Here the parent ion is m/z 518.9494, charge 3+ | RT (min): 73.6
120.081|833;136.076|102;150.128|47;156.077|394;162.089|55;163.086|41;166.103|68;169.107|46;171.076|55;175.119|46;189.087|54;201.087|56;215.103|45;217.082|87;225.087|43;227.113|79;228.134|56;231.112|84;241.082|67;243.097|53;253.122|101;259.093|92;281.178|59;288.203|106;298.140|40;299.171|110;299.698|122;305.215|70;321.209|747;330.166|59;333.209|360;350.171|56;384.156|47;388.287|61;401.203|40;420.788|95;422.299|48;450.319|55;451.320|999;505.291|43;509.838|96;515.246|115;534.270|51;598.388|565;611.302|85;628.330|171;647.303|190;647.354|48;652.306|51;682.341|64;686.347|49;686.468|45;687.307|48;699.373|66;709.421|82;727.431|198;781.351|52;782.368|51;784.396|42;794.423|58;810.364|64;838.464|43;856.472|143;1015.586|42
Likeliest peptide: TDIANLAEEFK[TMTpro] (99%)
Modifications: a TMTpro tag on K11 | Calculated monoisotopic mass: 1553.8262 Da | Mass error: +0.1 ppm | Intensity explained: 52% | Bonds covered: 9 of 10 | Species: Mus musculus | Neutral mass: 1553.826 Da | Residues the ladder does not order: T1-D2
What each peak is:
451.32	y1
120.08	imm(F)
598.39	y2
727.43	y3
628.33	b6
856.47	y4
299.70	y2(2+)
515.25	b5
299.17	internal IAN
259.09	internal EE
217.08	b2
611.30	b6-17
709.42	y3-18
305.22	whole tag
241.08	internal EE-18
699.37	b7
682.34	b7-17
330.17	b3
201.09	internal AE
228.13	internal NL
189.09	a2
838.46	y4-18
401.20	b4

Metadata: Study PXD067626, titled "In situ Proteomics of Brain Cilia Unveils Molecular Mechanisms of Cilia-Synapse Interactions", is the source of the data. Sampled organism(s): Mus musculus. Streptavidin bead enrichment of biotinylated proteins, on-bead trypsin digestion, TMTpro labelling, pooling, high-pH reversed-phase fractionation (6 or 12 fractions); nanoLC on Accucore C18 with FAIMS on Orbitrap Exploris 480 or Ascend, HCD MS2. Proteolysis: trypsin. The peptide ions were fragmented by HCD.